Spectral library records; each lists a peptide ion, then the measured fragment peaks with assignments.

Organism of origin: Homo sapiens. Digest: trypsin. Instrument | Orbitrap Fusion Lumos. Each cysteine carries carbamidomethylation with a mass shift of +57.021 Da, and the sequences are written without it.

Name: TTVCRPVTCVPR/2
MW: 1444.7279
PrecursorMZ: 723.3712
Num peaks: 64
112.087 4 R-NH3 immonium
129.102 3
130.086 3
133.043 8 C(cam) immonium
136.075 3
157.108 3 y(1)-H2O
175.107 5 a(2)
175.118 15 y(1)
185.092 6 b(2)-H2O
203.102 10 b(2)
230.149 3
255.145 30 y(2)-NH3
260.105 4 internal VC
272.171 18 y(2)
275.116 5
284.160 10 b(3)-H2O
300.112 10
371.240 3 y(3)
399.179 4
484.259 3 y(8)-NH3 2+
492.774 4 y(8) 2+
529.249 4 b(9)-H2O 2+
531.270 4 y(4)
538.254 3 b(9) 2+
564.279 8 y(9)-NH3 2+
572.789 3 y(9) 2+
583.665 3
590.308 3 a(5)
591.656 4
600.657 7
601.276 3 b(5)-NH3
613.812 5 y(10)-NH3 2+
618.302 21 b(5)
622.674 4
632.320 8 y(5)
647.712 4
656.714 5
673.350 3
677.868 25
692.354 5
693.216 3
693.846 3
701.359 100
701.723 3
702.222 6
705.853 6
714.367 23 parent-H2O 2+
714.863 35 parent-NH3 2+
717.769 2
718.326 3
814.424 4 b(7)
828.439 79 y(7)
871.673 3
915.474 5 b(8)
967.516 13 y(8)-NH3
984.492 4
1075.505 9 b(9)
1127.545 20 y(9)-NH3
1129.540 3
1146.579 16 a(10)
1174.569 30 b(10)
1226.615 6 y(10)-NH3
1271.621 5 b(11)
1289.634 11
Estimated probability: 0.99